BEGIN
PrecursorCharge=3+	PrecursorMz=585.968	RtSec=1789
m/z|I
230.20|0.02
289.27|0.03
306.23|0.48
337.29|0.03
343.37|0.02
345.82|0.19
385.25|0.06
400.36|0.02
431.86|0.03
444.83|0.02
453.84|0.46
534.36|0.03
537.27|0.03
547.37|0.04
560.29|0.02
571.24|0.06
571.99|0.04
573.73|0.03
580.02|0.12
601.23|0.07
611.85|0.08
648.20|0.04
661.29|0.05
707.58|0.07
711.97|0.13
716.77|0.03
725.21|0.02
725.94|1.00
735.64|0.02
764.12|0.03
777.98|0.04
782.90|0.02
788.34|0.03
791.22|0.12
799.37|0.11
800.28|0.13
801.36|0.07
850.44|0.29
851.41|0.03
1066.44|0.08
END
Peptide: (+229.16)-LGFTSDTDRVEMR
Match confidence: firm
PTMs: a TMT 6/10/11-plex tag on the N-terminus
Formula: C71[13C]4H123N20[15N]O25S
Monoisotopic mass: 1754.8824 Da
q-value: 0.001
Protein: Ankyrin-1 (Ank1, Q02357)
Residues the ladder does not order: T4-D6, T7-D8
Annotated peaks: 306.23 [y_2]; 534.36 [y_4]; 345.82 [y_5 2+]; 453.84 [y_7 2+]; 343.37 [b_1]; 400.36 [b_2]; 547.37 [b_3]; 850.44 [b_6]; 1066.44 [b_8]; 611.85 [b_9 2+]; 661.29 [b_10 2+]; 725.94 [b_11 2+]; 791.22 [b_12 2+]; 788.34 [y_6-NH3]; 444.83 [y_7-H2O 2+]; 580.02 [prec-H2O 3+]; 851.41 [b_6 13C]

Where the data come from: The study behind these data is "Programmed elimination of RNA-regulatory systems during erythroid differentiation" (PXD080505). Species listed for the study: Homo sapiens and Mus musculus. Sample conditions: material: sorted blood reticulocytes; method: TMT multiplexed, SPS-MS3 with FAIMS; fraction: BPRP fraction 05. Digestion was done with trypsin. For these spectra the fragmentation method was CID. The fragment scans are low resolution (about ±0.5 m/z).